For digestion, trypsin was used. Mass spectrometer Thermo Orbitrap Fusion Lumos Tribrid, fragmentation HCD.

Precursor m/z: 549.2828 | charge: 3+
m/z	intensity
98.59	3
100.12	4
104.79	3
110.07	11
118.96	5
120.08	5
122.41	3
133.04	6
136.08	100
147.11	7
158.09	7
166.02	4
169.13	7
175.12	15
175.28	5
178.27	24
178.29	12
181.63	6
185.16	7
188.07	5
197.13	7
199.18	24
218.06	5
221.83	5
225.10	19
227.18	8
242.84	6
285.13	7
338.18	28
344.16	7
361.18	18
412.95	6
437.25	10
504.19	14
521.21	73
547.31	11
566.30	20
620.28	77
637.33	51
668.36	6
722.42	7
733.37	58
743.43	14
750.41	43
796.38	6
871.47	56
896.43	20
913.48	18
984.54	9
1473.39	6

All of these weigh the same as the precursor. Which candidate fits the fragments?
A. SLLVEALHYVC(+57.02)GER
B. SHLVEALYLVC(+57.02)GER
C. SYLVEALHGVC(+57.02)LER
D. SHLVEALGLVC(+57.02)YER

B, which is SHLVEALYLVC(+57.02)GER.

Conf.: 0.99
Ion assignments:
* 110.07 = H immonium
* 133.04 = C(cam) immonium
* 136.08 = Y immonium
* 158.09 = y1-17
* 175.12 = y1
* 218.06 = internal-C(+57.02)G
* 225.10 = b2
* 338.18 = b3
* 344.16 = y3-17
* 361.18 = y3
* 437.25 = b4
* 504.19 = y4-17
* 521.21 = y4
* 566.30 = b5
* 620.28 = y5
* 637.33 = b6
* 722.42 = a7
* 733.37 = y6
* 750.41 = b7
* 896.43 = y7
* 913.48 = b8